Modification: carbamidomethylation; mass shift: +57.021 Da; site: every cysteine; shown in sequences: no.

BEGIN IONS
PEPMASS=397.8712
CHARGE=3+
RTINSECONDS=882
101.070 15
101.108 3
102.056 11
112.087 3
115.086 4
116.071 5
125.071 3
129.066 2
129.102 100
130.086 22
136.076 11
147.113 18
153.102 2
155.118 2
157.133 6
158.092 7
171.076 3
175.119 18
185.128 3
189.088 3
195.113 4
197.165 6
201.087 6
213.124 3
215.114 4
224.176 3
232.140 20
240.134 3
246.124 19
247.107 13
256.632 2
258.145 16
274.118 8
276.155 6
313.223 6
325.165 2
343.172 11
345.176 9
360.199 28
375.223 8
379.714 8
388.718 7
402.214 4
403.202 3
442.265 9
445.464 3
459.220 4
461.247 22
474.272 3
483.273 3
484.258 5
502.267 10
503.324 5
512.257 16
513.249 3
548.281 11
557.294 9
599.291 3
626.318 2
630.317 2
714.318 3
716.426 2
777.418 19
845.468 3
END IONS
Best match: KLAEDSSTQGR [almost certain, 99%]
Modified residues: none; Elemental formula: C47H82N16O20; Calculated monoisotopic mass: 1190.5891 Da; Error: +2.2 ppm; Backbone bonds with an ion: 8 of 10; Residues whose order the peaks leave open: K1-A3
Interpreted peaks: 101.07 = imm Q, 101.11 = a1+, 102.06 = imm E, 112.09 = imm R-NH3, 158.09 = y1-NH3+, 175.12 = y1+, 213.12 = b4-NH3++, 215.11 = y2-NH3+, 224.18 = b2-H2O+, 232.14 = y2+, 313.22 = b3+, 343.17 = y3-NH3+, 360.20 = y3+, 442.27 = b4+, 461.25 = y4+, 548.28 = y5+, 557.29 = b5+, 626.32 = b6-H2O+

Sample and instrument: Sample conditions: material: cell pellet. Enzyme used for proteolysis: trypsin. Note that the instrument was Q Exactive.